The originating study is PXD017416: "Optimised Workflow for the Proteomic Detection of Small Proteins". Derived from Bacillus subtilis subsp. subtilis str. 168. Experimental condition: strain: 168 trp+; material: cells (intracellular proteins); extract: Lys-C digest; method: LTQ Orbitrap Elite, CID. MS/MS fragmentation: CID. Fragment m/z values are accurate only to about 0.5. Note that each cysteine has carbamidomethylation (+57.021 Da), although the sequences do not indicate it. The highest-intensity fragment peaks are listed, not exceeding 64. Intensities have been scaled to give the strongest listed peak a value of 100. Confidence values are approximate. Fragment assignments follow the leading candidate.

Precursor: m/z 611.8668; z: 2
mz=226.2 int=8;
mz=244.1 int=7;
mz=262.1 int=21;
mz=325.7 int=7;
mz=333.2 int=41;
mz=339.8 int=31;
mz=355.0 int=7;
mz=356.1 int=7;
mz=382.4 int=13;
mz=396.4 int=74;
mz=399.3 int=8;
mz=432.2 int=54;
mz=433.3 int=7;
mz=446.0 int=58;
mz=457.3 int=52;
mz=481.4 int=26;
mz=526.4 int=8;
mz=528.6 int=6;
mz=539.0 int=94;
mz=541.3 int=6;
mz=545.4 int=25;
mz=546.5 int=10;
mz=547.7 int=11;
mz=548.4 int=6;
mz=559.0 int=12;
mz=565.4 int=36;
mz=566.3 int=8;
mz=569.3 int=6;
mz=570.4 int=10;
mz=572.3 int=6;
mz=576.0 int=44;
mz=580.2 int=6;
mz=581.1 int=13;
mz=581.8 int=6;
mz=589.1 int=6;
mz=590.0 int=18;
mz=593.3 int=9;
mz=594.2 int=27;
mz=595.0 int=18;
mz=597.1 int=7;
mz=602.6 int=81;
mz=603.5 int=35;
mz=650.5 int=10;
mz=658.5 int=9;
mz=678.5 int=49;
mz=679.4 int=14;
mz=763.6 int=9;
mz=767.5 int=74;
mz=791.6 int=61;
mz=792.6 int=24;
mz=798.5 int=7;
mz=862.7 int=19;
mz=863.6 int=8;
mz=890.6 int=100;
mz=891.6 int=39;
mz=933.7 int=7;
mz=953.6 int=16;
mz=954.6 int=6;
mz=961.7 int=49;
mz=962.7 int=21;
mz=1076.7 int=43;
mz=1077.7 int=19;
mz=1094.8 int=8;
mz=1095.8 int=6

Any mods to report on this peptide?
The answer is no.

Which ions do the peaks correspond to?
y2-H2O (244.1); y2 (262.1); y3 (333.2); b6²⁺ (339.8); b7²⁺ (396.4); y4 (432.2); y4+i (433.3); b8²⁺ (446.0); b9²⁺ (481.4); b10²⁺ (539.0); y5 (545.4); y5+i (546.5); b5-NH3 (548.4); b5 (565.4); b5+i (566.3); precursor-H2O²⁺ (602.6); y6 (658.5); b6 (678.5); b6+i (679.4); a7 (763.6); b7 (791.6); b7+i (792.6); a8 (862.7); b8 (890.6); b8+i (891.6); a9 (933.7); y9 (953.6); y9+i (954.6); b9 (961.7); b9+i (962.7); b10 (1076.7); b10+i (1077.7)

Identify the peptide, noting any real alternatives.
IRASHILVADK (99%)

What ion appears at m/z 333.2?
The identity of the m/z 333.2 peak is y3: the last 3 residues (ADK), charge 1+.

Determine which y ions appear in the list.
y2, y3, y4, y5, y6 and y9.